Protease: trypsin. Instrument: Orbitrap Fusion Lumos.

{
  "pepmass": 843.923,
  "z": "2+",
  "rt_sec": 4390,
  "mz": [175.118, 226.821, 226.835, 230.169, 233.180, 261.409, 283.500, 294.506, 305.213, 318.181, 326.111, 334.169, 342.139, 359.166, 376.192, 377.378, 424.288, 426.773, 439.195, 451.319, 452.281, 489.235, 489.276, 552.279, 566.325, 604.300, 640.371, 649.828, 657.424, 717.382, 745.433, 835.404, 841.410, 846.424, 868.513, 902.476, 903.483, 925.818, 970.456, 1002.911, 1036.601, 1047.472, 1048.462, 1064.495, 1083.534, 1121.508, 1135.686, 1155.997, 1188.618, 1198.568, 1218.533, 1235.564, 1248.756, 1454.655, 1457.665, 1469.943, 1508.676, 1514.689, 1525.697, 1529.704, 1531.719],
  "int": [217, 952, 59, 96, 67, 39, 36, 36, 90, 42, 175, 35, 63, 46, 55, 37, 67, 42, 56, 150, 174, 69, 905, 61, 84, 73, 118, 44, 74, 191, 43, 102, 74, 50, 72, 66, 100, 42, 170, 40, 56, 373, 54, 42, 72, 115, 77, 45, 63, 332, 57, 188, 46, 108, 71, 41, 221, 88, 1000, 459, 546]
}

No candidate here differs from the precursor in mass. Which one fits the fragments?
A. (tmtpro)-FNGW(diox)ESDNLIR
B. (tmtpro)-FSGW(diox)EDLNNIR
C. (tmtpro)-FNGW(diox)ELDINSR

C. b and y ion matches: 10 for A, 3 for B and 15 for C.

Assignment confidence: 90%
Assigned peaks:
- y1+, 175.12
- y3+, 376.19
- y4+, 489.28
- y5+, 604.30
- y6+, 717.38
- y7+, 846.42
- y8+, 1064.50
- y9+, 1121.51
- y10+, 1235.56
- b1+, 452.28
- b2+, 566.33
- b4+, 841.41
- b5+, 970.46
- b6+, 1083.53
- b7+, 1198.57
- y3-NH3+, 359.17
- y8-NH3+, 1047.47
- y10-NH3+, 1218.53
- a1+, 424.29
- precursor-NH3++, 835.40
- intact tag, 305.21